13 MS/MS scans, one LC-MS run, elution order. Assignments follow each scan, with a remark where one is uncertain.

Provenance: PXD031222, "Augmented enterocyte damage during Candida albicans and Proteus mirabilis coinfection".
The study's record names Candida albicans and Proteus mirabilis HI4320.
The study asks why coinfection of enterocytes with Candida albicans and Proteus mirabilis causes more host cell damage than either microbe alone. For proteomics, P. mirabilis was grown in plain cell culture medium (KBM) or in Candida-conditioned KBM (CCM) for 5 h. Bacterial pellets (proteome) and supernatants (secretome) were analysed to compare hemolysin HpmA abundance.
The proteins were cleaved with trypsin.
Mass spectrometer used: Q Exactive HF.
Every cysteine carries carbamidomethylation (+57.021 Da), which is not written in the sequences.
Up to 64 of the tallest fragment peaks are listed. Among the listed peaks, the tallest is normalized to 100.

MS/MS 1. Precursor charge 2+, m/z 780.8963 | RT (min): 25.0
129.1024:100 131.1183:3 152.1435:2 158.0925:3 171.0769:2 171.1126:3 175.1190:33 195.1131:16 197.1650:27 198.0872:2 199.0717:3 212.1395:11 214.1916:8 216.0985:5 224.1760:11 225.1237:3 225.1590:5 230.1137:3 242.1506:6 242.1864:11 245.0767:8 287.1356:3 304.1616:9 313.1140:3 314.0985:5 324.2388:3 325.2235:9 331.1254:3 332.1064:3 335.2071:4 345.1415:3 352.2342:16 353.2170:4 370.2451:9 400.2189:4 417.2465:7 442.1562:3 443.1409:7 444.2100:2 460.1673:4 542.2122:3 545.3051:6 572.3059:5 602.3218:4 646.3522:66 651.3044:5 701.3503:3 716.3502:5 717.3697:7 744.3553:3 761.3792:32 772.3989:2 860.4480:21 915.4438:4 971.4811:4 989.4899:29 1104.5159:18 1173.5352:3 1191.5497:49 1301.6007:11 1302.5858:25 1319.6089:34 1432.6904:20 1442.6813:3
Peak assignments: 175.1190 is y1 +R; 304.1616 is y2 +E; 417.2465 is y3 +I; 545.3051 is y4 +Q; 646.3522 is y5 +T; 761.3792 is y6 +D; 860.4480 is y7 +V; 989.4899 is y8 +E; 1104.5159 is y9 +D; 1191.5497 is y10 +S; 1319.6089 is y11 +Q; 1432.6904 is y12 +I; 242.1864 is b2 +KI; 370.2451 is b3 +Q; 572.3059 is b5 +SD; 701.3503 is b6 +E; 915.4438 is b8 +VD; 158.0925 is y1-NH3; 287.1356 is y2-NH3; 400.2189 is y3-NH3; 744.3553 is y6-NH3; 971.4811 is y8-H2O; 1173.5352 is y10-H2O; 1301.6007 is y11-H2O; 1302.5858 is y11-NH3; 651.3044 is y11-H2O++; 224.1760 is b2-H2O; 225.1590 is b2-NH3; 352.2342 is b3-H2O; 353.2170 is b3-NH3; 214.1916 is a2; 198.0872 is int. QS-H2O; 216.0985 is int. QS; 230.1137 is int. TQ; 242.1506 is int. IQ; 245.0767 is int. DE; 313.1140 is int. QSD-H2O; 314.0985 is int. SDE-H2O; 331.1254 is int. QSD; 332.1064 is int. SDE; 345.1415 is int. DTQ; 444.2100 is int. IQSD; 460.1673 is int. QSDE
Peptide: KIQSDEVDTQIER
Confidence: very strong

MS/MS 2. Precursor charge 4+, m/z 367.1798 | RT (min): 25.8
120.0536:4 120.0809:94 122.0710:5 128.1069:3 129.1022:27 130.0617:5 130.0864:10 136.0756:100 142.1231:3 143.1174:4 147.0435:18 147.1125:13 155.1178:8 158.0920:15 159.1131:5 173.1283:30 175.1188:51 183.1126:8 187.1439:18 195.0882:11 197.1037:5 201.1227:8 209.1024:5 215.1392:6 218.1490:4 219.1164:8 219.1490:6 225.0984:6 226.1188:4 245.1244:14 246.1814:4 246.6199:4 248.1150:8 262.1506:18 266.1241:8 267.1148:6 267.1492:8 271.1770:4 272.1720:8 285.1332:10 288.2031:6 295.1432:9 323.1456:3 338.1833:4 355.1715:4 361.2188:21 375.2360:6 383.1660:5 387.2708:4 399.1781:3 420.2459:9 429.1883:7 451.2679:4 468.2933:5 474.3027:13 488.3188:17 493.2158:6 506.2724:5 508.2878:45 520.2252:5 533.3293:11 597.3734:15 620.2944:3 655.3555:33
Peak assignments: 175.1188 is y1 +R; 262.1506 is y2 +S; 361.2188 is y3 +V; 508.2878 is y4 +F; 655.3555 is y5 +F; 429.1883 is b4; 158.0920 is y1-NH3; 245.1244 is y2-NH3; 195.0882 is int. HG; 197.1037 is int. SH-CO; 209.1024 is int. AH; 225.0984 is int. SH; 266.1241 is int. GAH; 267.1492 is int. FF-CO; 285.1332 is int. HF; 295.1432 is int. FF; 323.1456 is int. GAHG; 383.1660 is int. HGTS; 120.0809 is imm. F; 136.0756 is imm. Y
Peptide: YGAHGTSHFFVSR
Confidence: very strong

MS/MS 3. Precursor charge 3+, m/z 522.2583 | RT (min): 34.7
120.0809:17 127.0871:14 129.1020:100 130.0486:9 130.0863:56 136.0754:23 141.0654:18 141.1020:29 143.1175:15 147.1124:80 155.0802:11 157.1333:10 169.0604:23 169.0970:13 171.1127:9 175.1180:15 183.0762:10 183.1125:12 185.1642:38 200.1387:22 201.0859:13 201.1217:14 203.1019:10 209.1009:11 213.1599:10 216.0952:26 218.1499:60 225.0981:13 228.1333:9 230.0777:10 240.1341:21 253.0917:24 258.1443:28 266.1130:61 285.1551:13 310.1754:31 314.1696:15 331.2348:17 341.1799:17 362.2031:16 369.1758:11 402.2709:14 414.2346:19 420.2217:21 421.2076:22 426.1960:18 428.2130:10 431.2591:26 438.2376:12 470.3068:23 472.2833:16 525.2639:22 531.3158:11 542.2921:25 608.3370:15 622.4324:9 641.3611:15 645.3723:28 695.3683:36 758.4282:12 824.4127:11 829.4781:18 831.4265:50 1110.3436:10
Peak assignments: 147.1124 is y1 +K; 218.1499 is y2 +A; 331.2348 is y3 +I; 402.2709 is y4 +A; 531.3158 is y5 +E; 758.4282 is y7 +NI; 829.4781 is y8 +A; 129.1020 is y1-H2O; 130.0863 is y1-NH3; 200.1387 is y2-H2O; 201.1217 is y2-NH3; 169.0604 is b2-H2O; 266.1130 is b3-H2O; 314.1696 is int. IEA; 428.2130 is int. ANIE
Peptide: EGPAEDHANIEAIAK
Confidence: very strong
Likely also present: KEGVQVTESGLQYK (3+), giving 258.1443 is b2; 310.1754 is y2; 414.2346 is b4; 438.2376 is y3; 542.2921 is b5; 608.3370 is y5; 641.3611 is b6; 695.3683 is y6; 824.4127 is y7

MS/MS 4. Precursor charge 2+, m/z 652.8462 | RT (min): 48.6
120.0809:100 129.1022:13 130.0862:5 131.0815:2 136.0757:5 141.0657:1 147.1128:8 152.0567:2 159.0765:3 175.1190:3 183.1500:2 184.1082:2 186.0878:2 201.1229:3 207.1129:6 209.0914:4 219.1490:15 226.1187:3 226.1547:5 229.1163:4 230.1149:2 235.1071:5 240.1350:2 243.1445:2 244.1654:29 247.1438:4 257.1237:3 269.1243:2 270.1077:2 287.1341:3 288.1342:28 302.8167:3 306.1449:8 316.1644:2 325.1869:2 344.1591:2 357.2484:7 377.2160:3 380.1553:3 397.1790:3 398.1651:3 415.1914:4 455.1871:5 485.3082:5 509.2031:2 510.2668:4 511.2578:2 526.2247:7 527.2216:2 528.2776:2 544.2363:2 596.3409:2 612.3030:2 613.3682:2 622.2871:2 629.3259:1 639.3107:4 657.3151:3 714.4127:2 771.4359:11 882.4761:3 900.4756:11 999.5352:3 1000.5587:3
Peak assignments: 147.1128 is y1 +K; 244.1654 is y2 +P; 357.2484 is y3 +L; 485.3082 is y5 +GA; 613.3682 is y6 +Q; 714.4127 is y7 +T; 771.4359 is y8 +G; 900.4756 is y9 +E; 159.0765 is b2 +AS; 306.1449 is b3 +F; 129.1022 is y1-H2O; 130.0862 is y1-NH3; 226.1547 is y2-H2O; 596.3409 is y6-NH3; 377.2160 is y8-H2O++; 882.4761 is y9-H2O; 141.0657 is b2-H2O; 288.1342 is b3-H2O; 131.0815 is a2; 186.0878 is int. QG; 201.1229 is int. VE-CO; 207.1129 is int. SF-CO; 219.1490 is int. FV-CO; 229.1163 is int. VE; 230.1149 is int. TQ; 235.1071 is int. SF; 247.1438 is int. FV; 257.1237 is int. QGA; 269.1243 is int. GTQ-H2O; 287.1341 is int. GTQ; 344.1591 is int. GTQG; 120.0809 is imm. F
Peptide: ASFVEGTQGALPK
Confidence: very strong

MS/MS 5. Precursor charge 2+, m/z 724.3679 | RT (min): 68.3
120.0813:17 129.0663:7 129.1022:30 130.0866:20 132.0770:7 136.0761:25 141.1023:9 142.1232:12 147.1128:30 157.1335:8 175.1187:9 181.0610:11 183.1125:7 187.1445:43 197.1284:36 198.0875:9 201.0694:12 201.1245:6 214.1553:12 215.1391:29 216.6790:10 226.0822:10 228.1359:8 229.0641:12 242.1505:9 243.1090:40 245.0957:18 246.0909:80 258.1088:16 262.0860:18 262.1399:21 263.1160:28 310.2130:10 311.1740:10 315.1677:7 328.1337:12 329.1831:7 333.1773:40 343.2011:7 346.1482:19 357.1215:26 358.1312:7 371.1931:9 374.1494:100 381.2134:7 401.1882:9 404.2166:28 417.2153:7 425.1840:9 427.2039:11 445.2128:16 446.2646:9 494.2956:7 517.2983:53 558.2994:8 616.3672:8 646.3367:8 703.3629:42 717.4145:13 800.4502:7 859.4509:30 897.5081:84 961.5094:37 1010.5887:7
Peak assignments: 147.1128 is y1 +K; 404.2166 is y4 +GAE; 517.2983 is y5 +L; 616.3672 is y6 +V; 717.4145 is y7 +T; 961.5094 is y9 +PM(+15.99); 246.0909 is b2 +MN; 374.1494 is b3 +Q; 129.1022 is y1-H2O; 130.0866 is y1-NH3; 329.1831 is y3-H2O; 800.4502 is y8-CH4SO; 897.5081 is y9-CH4SO; 1010.5887 is y10-CH4SO; 229.0641 is b2-NH3; 357.1215 is b3-NH3; 242.1505 is int. LGA; 258.1088 is int. GAE; 371.1931 is int. LGAE; 445.2128 is int. PM(+15.99)TV; 558.2994 is int. PM(+15.99)TVL
Peptide: MNQIPM(+15.99)TVLGAEK
Confidence: very strong

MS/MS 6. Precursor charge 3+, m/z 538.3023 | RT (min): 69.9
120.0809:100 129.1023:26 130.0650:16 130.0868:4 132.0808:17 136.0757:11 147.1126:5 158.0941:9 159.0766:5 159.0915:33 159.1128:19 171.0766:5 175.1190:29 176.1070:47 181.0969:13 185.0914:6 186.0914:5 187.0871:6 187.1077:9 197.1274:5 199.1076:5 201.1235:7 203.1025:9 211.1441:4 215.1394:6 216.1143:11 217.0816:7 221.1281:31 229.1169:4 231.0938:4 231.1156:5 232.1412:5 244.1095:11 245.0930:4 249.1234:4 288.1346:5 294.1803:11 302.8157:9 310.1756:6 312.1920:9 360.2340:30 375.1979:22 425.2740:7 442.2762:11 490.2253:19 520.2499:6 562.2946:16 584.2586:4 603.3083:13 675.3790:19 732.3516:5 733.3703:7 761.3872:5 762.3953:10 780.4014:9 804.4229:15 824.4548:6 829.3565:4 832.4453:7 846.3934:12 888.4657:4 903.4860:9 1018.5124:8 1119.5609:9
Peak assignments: 175.1190 is y1 +R; 375.1979 is y3 +AE; 490.2253 is y4 +D; 603.3083 is y5 +L; 732.3516 is y6 +E; 846.3934 is y7 +N; 158.0941 is y1-NH3; 310.1756 is b3-NH3
Peptide: TKPTIIINELDAER
Confidence: strong
Likely also present: FTGWTDVELSDKGR (3+), giving 232.1412 is y2; 249.1234 is b2; 360.2340 is y3; 562.2946 is y5; 675.3790 is y6; 804.4229 is y7; 903.4860 is y8; 1018.5124 is y9; 1119.5609 is y10

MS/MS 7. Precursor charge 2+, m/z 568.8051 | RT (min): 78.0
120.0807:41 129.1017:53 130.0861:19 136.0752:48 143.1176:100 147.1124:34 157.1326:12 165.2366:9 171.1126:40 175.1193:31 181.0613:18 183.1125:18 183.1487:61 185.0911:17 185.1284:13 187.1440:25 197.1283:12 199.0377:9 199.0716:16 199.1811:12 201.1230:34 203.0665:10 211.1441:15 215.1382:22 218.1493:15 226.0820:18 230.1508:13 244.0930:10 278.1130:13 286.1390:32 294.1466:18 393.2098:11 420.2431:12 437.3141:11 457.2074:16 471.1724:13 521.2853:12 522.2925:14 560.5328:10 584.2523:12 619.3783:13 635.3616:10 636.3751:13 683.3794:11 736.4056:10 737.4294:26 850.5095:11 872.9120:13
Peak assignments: 147.1124 is y1 +K; 294.1466 is y2 +M(+15.99); 457.2074 is y3 +Y; 683.3794 is y5 +LL; 244.0930 is b2 +EN; 129.1017 is y1-H2O; 130.0861 is y1-NH3; 230.1508 is y2-CH4SO; 393.2098 is y3-CH4SO; 619.3783 is y5-CH4SO; 226.0820 is b2-H2O; 136.0752 is imm. Y
Peptide: ENPILLYM(+15.99)K
Confidence: very strong

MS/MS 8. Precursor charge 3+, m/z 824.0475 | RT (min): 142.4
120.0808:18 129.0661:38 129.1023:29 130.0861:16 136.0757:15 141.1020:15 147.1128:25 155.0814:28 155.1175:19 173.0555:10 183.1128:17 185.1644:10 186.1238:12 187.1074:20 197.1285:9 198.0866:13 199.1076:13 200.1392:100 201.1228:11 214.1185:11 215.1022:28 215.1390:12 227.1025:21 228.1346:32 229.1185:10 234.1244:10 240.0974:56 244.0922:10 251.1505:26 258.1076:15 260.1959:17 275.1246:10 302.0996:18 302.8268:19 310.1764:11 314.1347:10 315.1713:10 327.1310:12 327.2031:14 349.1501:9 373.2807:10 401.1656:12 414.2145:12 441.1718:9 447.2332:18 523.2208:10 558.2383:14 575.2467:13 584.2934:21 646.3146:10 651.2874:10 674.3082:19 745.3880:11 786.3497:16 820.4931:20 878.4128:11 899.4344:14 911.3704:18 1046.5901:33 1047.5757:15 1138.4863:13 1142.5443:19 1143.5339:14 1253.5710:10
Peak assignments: 147.1128 is y1 +K; 310.1764 is y2 +Y; 447.2332 is y3 +H; 584.2934 is y4 +H; 786.3497 is y6 +SD; 899.4344 is y7 +L; 1142.5443 is y9 +GW; 258.1076 is b2 +(+42.01)-SQ; 129.1023 is y1-H2O; 130.0861 is y1-NH3; 1253.5710 is y10-NH3; 240.0974 is b2-H2O; 327.1310 is b3-H2O; 441.1718 is b4-H2O; 302.0996 is int. GDE; 401.1656 is int. GDEV; 136.0757 is imm. Y
Peptide: (+42.01)-SQSNVEIGDEVQGWLSDHHYK
Confidence: strong
Likely also present: NIVDGNHQMEPGMPESFNVLLK (3+), giving 228.1346 is b2; 260.1959 is y2; 327.2031 is b3; 373.2807 is y3; 820.4931 is y7; 878.4128 is b8; 1046.5901 is y9; 1138.4863 is b10

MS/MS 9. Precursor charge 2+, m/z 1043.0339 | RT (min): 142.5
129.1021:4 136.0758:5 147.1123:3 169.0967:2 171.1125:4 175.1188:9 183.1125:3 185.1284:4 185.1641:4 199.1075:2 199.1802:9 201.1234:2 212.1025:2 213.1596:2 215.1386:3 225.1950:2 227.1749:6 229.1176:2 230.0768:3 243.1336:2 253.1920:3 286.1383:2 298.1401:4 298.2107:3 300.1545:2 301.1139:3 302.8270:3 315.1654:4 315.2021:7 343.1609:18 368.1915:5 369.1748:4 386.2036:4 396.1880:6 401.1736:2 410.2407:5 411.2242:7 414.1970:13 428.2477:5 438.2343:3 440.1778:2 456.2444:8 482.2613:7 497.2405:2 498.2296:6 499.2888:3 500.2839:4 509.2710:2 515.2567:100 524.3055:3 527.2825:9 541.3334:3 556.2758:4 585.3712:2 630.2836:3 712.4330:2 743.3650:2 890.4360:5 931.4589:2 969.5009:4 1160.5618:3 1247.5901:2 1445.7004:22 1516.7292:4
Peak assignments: 175.1188 is y1 +R; 515.2567 is y4 +PNE; 630.2836 is y5 +D; 743.3650 is y6 +L; 890.4360 is y7 +F; 1160.5618 is y10 +GNV; 1247.5901 is y11 +S; 1445.7004 is y13 +PT; 1516.7292 is y14 +A; 227.1749 is b2 +IL; 456.2444 is b5 +GGD; 401.1736 is y3-NH3; 497.2405 is y4-H2O; 498.2296 is y4-NH3; 438.2343 is b5-H2O; 199.1802 is a2; 428.2477 is a5; 169.0967 is int. AP; 171.1125 is int. LG; 185.1284 is int. LA; 199.1075 is int. PT; 201.1234 is int. DL-CO; 212.1025 is int. PN; 229.1176 is int. DL; 230.0768 is int. GGD; 286.1383 is int. GDL; 300.1545 is int. DLA; 343.1609 is int. LGGD; 556.2758 is int. PTSGNV
Peptide: ILGGDLAPTSGNVFLDPNER
Confidence: very strong

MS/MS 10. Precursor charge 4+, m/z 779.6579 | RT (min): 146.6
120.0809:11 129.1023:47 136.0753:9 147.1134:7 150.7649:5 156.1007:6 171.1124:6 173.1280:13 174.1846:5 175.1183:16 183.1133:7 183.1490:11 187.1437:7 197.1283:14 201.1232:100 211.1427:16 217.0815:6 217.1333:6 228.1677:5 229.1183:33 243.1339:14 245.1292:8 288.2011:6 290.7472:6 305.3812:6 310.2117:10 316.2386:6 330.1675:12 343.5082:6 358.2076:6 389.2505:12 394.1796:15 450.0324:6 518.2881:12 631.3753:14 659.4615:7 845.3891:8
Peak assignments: 175.1183 is y1 +R; 288.2011 is y2 +L; 389.2505 is y3 +T; 518.2881 is y4 +E; 631.3753 is y5 +L; 229.1183 is b2 +DL; 201.1232 is a2; 330.1675 is a3; 183.1490 is int. PI-CO; 211.1427 is int. PI; 217.0815 is int. ES; 228.1677 is int. VK; 243.1339 is int. LE; 310.2117 is int. PIV
Peptide: DLESIEVVKPIVTVKDEDVDNM(+15.99)LETLR
Confidence: weak

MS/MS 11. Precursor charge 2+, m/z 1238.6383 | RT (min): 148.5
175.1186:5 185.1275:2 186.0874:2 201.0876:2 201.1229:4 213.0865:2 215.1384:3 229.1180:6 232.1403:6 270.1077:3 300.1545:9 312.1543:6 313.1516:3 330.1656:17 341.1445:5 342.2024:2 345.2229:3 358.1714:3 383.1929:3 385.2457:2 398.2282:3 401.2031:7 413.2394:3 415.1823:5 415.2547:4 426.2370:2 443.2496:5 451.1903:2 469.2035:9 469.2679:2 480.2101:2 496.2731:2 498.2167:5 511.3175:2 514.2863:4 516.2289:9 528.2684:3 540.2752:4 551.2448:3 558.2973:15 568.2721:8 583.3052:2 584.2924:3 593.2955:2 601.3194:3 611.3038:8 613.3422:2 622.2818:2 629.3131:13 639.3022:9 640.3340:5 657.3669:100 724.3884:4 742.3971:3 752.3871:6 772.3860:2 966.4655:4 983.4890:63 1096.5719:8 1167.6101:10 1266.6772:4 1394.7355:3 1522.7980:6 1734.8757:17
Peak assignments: 175.1186 is y1 +R; 232.1403 is y2 +G; 345.2229 is y3 +L; 657.3669 is y6 +PTN; 772.3860 is y7 +D; 983.4890 is y9 +PN; 1096.5719 is y10 +I; 1167.6101 is y11 +A; 1266.6772 is y12 +V; 1394.7355 is y13 +Q; 1522.7980 is y15 +GA; 1734.8757 is y17 +PD; 215.1384 is b2 +IT; 330.1656 is b3 +D; 443.2496 is b4 +L; 514.2863 is b5 +A; 629.3131 is b6 +D; 742.3971 is b7 +L; 640.3340 is y6-NH3; 966.4655 is y9-NH3; 312.1543 is b3-H2O; 496.2731 is b5-H2O; 611.3038 is b6-H2O; 724.3884 is b7-H2O; 415.2547 is a4; 601.3194 is a6; 185.1275 is int. LA; 201.1229 is int. DL-CO; 213.0865 is int. PD; 229.1180 is int. DL; 270.1077 is int. PDG; 300.1545 is int. DLA; 313.1516 is int. PTN; 341.1445 is int. PDGA; 383.1929 is int. LPDG; 401.2031 is int. TDLA; 413.2394 is int. LADL; 415.1823 is int. DLAD; 426.2370 is int. PTNL; 469.2035 is int. PDGAQ; 568.2721 is int. PDGAQV
Peptide: ITDLADLPDGAQVAIPNDPTNLGR
Confidence: very strong

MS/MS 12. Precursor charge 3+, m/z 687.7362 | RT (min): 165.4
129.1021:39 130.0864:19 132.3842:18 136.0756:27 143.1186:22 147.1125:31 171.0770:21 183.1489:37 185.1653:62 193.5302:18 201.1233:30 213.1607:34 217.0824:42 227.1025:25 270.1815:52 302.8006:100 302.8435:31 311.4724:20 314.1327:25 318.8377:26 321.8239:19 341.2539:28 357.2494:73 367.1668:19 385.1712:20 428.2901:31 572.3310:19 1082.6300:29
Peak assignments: 147.1125 is y1 +K; 357.2494 is y3 +PI; 428.2901 is y4 +A; 1082.6300 is y10; 213.1607 is b2 +LV; 270.1815 is b3 +G; 129.1021 is y1-H2O; 130.0864 is y1-NH3; 185.1653 is a2; 314.1327 is int. PES; 385.1712 is int. PESA
Peptide: LVGVPESAILGLIDQQAPIK
Confidence: strong

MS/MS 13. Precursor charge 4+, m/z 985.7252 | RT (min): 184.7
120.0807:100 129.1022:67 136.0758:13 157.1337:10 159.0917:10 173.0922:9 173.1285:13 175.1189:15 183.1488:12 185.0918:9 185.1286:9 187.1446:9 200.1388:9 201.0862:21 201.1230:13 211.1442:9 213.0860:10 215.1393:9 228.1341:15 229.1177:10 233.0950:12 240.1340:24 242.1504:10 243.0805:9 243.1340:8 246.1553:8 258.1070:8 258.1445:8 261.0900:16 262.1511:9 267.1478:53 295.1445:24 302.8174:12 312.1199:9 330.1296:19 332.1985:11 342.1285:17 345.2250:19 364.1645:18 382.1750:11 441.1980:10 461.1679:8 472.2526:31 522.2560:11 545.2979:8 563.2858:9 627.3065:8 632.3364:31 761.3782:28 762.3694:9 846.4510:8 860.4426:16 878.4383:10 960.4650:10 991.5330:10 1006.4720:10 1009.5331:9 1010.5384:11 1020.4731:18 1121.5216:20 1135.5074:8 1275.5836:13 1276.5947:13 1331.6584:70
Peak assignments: 175.1189 is y1 +R; 345.2250 is y3 +LG; 545.2979 is y5 +AE; 632.3364 is y6 +S; 761.3782 is y7 +E; 860.4426 is y8 +V; 1020.4731 is y9 +C; 1121.5216 is y10 +T; 1331.6584 is y12 +PI; 960.4650 is y17++; 295.1445 is b2 +FF; 382.1750 is b3 +S; 1009.5331 is b9; 364.1645 is b3-H2O; 878.4383 is b8-H2O; 991.5330 is b9-H2O; 267.1478 is a2; 157.1337 is int. AI-CO; 173.0922 is int. EA-CO; 173.1285 is int. SI-CO; 183.1488 is int. LP-CO; 185.0918 is int. PD-CO; 185.1286 is int. AI; 187.1446 is int. IT-CO; 201.0862 is int. EA; 201.1230 is int. SI; 211.1442 is int. LP; 213.0860 is int. PD; 215.1393 is int. IT; 229.1177 is int. ID; 233.0950 is int. EM-CO; 240.1340 is int. EK-H2O; 243.0805 is int. EM-H2O; 243.1340 is int. IE; 258.1445 is int. EK; 261.0900 is int. EM; 312.1199 is int. EEA-H2O; 330.1296 is int. EEA; 342.1285 is int. PDE; 441.1980 is int. PDEV; 461.1679 is int. EAEM; 120.0807 is imm. F; 1010.5384 is b9 iso1
Peptide: FFSIDGTKLPDEVEEAIEAEMEKPITCVESAELGR
Confidence: strong